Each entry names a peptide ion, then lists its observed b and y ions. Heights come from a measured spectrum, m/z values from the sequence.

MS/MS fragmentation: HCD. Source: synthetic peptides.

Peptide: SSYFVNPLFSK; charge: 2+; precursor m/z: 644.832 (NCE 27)
```text
147.113 / 7 [y1]
175.071 / 16 [b2]
234.145 / 16 [y2]
338.135 / 31 [b3]
381.213 / 17 [y3]
476.269 / 3 [y8++]
485.203 / 17 [b4]
494.297 / 3 [y4]
557.800 / 12 [y9++]
584.271 / 6 [b5]
591.350 / 50 [y5]
705.393 / 76 [y6]
804.461 / 100 [y7]
908.451 / 1 [b8]
951.530 / 91 [y8]
1114.593 / 30 [y9]
```

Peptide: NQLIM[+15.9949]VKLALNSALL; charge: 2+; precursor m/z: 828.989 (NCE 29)
```text
132.102 / 6 [y1]
243.109 / 100 [b2]
245.186 / 44 [y2]
316.223 / 3 [y3]
356.193 / 82 [b3]
403.255 / 3 [y4]
469.277 / 28 [b4]
478.784 / 3 [b8++]
514.302 / 10 [b9++]
517.298 / 2 [y5]
570.844 / 8 [b10++]
616.312 / 22 [b5]
627.866 / 16 [b11++]
630.382 / 5 [y6]
651.397 / 3 [y12++]
671.382 / 42 [b12++]
706.900 / 19 [b13++]
715.381 / 32 [b6]
763.442 / 5 [b14++]
843.476 / 4 [b7]
942.598 / 13 [y9]
956.560 / 12 [b8]
1027.597 / 26 [b9]
1140.681 / 18 [b10]
1188.702 / 19 [y11]
1254.724 / 8 [b11]
1301.786 / 14 [y12]
1341.756 / 3 [b12]
1412.793 / 12 [b13]
1414.870 / 9 [y13]
```

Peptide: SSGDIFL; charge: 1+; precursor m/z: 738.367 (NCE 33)
```text
175.071 / 19 [b2]
232.093 / 4 [b3]
279.170 / 19 [y2]
347.120 / 100 [b4]
460.204 / 23 [b5]
607.272 / 5 [b6]
```

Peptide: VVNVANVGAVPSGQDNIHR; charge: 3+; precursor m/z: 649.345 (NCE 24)
```text
175.119 / 8 [y1]
199.144 / 32 [b2]
312.178 / 5 [y2]
313.187 / 51 [b3]
412.255 / 19 [b4]
420.210 / 3 [y7++]
483.293 / 8 [b5]
512.252 / 70 [y9++]
539.305 / 5 [y4]
561.786 / 11 [y10++]
597.336 / 5 [b6]
625.815 / 46 [y12++]
675.350 / 24 [y13++]
696.404 / 11 [b7]
732.371 / 32 [y14++]
767.890 / 81 [y15++]
817.424 / 24 [y16++]
824.462 / 8 [b9]
839.412 / 3 [y7]
874.445 / 84 [y17++]
886.458 / 3 [b18++]
923.980 / 3 [y18++]
926.444 / 30 [y8]
1023.497 / 100 [y9]
1122.565 / 8 [y10]
1250.624 / 11 [y12]
```

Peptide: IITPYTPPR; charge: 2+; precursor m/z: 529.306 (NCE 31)
```text
175.119 / 2 [y1]
227.175 / 59 [b2]
317.171 / 2 [y5++]
328.223 / 17 [b3]
365.698 / 64 [y6++]
369.224 / 28 [y3]
416.222 / 43 [y7++]
470.272 / 26 [y4]
633.336 / 25 [y5]
730.388 / 100 [y6]
831.436 / 58 [y7]
944.520 / 4 [y8]
```